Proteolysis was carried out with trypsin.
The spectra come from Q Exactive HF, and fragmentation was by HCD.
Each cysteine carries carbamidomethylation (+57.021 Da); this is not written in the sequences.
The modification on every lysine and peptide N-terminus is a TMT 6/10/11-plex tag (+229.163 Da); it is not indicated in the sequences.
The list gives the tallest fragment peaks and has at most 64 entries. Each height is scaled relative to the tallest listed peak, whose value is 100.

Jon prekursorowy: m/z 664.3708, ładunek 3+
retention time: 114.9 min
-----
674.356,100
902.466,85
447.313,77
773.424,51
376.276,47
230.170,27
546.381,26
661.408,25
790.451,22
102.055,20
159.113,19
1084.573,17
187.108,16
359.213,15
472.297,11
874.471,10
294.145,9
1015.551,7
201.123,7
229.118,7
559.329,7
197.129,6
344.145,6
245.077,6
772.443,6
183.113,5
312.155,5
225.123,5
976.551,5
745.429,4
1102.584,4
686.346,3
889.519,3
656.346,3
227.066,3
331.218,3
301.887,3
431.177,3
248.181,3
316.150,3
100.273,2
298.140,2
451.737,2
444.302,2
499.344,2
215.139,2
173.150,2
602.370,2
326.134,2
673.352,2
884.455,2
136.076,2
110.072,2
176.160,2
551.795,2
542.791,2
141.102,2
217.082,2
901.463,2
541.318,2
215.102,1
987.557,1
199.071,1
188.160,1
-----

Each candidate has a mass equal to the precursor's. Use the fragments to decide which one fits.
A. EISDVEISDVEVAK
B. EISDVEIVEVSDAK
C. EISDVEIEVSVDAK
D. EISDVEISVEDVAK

Option D: EISDVEISVEDVAK.

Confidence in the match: 0.99
What each peak is: 376.276 y1; 447.313 y2; 546.381 y3; 661.408 y4; 790.451 y5; 889.519 y6; 976.551 y7; 359.213 b1; 472.297 b2; 559.329 b3; 674.356 b4; 773.424 b5; 902.466 b6; 1015.551 b7; 1102.584 b8; 772.443 y5-H2O; 541.318 b3-H2O; 656.346 b4-H2O; 884.455 b6-H2O; 1084.573 b8-H2O; 331.218 a1; 444.302 a2; 745.429 a5; 874.471 a6; 987.557 a7; 159.113 internal SV-CO; 183.113 internal IS-H2O; 187.108 internal SV; 201.123 internal IS; 215.102 internal DV; 217.082 internal ED-CO; 227.066 internal ED-H2O; 229.118 internal VE; 245.077 internal ED; 298.140 internal ISD-H2O; 316.150 internal ISD; 326.134 internal DVE-H2O; 344.145 internal DVE; 431.177 internal SDVE; 102.055 imm. E; 230.170 intact tag